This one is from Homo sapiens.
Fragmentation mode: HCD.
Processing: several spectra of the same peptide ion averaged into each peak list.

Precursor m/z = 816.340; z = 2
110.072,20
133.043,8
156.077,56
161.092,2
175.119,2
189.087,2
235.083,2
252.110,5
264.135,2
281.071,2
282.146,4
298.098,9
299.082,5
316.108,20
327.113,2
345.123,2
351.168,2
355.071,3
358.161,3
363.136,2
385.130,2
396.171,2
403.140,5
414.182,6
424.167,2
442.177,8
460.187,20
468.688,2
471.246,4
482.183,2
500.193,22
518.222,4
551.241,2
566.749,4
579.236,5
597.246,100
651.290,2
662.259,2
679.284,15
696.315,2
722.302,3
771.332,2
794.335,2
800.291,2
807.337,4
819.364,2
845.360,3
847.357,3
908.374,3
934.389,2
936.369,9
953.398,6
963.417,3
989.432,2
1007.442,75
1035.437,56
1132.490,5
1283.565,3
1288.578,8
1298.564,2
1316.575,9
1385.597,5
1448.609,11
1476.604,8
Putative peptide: TSC(cam)SSRPC(cam)VPPSC(cam)H
Posterior probability: 99%
Competing matches: none found
Chemical formula: C63H102N22O23S3; Monoisotopic mass: 1630.6650 Da; Cleavages seen: 9 of 13; Stretches of unproven order: T1-S2, S4-R6, P7-C8
Ion assignments: 110.07 immonium H | 133.04 immonium C(cam) | 156.08 y1 | 161.09 a2 | 189.09 b2 | 264.14 int(PPS-18) | 282.15 int(PPS) | 298.10 y2-18 | 316.11 y2 | 327.11 int(PSC(cam)-18) | 345.12 int(PSC(cam)) | 385.13 y3-18 | 403.14 y3 | 442.18 int(PPSC(cam)) | 468.69 b8(2+) | 482.18 y4-18 | 500.19 y4 | 518.22 b9(2+) | 566.75 b10(2+) | 579.24 y5-18 | 597.25 y5 | 651.29 a6 | 662.26 b6-17 | 679.28 b6 | 696.32 y6 | 722.30 y12(2+) | 807.34 parent-18(2+) | 908.37 a8 | 936.37 b8 | 953.40 y8 | 1007.44 a9 | 1035.44 b9 | 1132.49 b10 | 1283.57 y11 | 1288.58 a12 | 1298.56 b12-18 | 1316.58 b12 | 1448.61 a13 | 1476.60 b13